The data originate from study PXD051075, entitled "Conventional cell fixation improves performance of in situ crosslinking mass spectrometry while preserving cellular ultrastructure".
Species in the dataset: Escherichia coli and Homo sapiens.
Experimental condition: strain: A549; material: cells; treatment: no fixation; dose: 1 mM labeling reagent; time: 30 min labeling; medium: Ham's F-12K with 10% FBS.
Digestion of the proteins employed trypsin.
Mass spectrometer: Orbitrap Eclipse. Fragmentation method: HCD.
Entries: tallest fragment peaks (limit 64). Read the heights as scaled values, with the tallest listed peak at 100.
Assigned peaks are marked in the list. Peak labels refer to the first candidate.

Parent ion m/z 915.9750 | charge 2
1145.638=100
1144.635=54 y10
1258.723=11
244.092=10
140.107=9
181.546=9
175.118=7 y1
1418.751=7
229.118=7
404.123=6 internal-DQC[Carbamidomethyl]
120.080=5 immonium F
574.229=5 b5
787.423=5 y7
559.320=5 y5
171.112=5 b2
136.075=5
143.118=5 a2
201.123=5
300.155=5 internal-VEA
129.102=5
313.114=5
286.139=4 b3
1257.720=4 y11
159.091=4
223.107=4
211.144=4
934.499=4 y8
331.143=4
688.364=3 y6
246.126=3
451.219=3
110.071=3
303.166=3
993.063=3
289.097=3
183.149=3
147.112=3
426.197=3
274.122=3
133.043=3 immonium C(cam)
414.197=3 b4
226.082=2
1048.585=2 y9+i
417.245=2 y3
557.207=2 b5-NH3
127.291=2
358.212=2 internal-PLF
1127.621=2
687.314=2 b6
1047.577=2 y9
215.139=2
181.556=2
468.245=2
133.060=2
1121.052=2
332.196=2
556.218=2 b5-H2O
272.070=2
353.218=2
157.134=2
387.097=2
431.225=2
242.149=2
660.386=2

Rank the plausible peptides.
GIDQC[Carbamidomethyl]IPLFVEAALER - confident, 99%

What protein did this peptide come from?
Importin-7 (IPO7, O95373, Homo sapiens), residues 753 to 768.

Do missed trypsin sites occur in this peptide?
No, none.